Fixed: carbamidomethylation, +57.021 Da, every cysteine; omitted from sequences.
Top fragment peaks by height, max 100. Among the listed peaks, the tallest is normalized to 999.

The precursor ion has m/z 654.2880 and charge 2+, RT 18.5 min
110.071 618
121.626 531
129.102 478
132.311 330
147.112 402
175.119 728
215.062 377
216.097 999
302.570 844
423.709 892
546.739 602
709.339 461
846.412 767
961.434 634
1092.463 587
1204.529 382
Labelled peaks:
- immonium H, 110.071
- y1, 175.119
- b2, 216.097
- y6++, 423.709
- y8++, 546.739
- y5, 709.339
- y6, 846.412
- y7, 961.434
- y8, 1092.463
Proposed peptide: TNMDHEEYLR
Assignment confidence: almost certain
Modified residues: none
Theoretical neutral mass: 1306.5612 Da
Precursor mass error: +0.2 ppm
Matched intensity: 65%
Bond coverage: 5 of 9
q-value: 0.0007
Source protein: Glucose-6-phosphate 1-dehydrogenase (ASPBRDRAFT_37954, A0A1L9UVB2)
Protein positions: 48-57
Residues the ladder does not order: T1-N2, E6-L9

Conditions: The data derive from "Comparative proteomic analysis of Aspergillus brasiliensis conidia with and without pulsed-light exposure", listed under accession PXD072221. Sample from Aspergillus brasiliensis CBS 101740. Digest: trypsin. Acquisition was done on Q Exactive HF.